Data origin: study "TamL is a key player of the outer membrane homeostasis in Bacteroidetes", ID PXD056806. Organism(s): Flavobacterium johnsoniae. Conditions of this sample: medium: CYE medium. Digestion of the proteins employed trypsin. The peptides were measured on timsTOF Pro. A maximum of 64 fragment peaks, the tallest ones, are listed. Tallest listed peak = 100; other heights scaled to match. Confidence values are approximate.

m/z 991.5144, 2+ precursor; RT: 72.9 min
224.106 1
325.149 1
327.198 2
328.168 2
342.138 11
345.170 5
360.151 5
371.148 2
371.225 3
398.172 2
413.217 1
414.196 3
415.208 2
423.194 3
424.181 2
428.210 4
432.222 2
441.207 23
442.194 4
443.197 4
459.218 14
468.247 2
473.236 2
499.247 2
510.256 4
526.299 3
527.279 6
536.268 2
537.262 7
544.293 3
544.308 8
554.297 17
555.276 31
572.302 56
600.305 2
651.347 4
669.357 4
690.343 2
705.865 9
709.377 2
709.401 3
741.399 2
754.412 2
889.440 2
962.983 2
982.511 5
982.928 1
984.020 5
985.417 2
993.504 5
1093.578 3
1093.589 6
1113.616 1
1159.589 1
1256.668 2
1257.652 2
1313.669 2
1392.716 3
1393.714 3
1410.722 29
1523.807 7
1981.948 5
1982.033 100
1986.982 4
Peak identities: 1093.589: y11; 1313.669: y13 +GY; 1410.722: y14 +P; 705.865: y14²⁺; 1523.807: y15 +L; 360.151: b4; 459.218: b5 +V; 572.302: b6 +L; 669.357: b7 +P; 889.440: b9 +GY; 1392.716: y14-H2O; 342.138: b4-H2O; 441.207: b5-H2O; 442.194: b5-NH3; 554.297: b6-H2O; 555.276: b6-NH3; 651.347: b7-H2O; 544.308: a6; 982.511: prec-H2O²⁺; 1393.714: y14-H2O 13C
Leading candidate: NSGTVLPGYTPSVGFLGTSK
Conf.: 90%
Also possible: none in contention
Calculated monoisotopic mass: 1981.0157 Da; Precursor mass error: -0.7 ppm; Intensity explained: 53%; Neutral mass: 1981.014 Da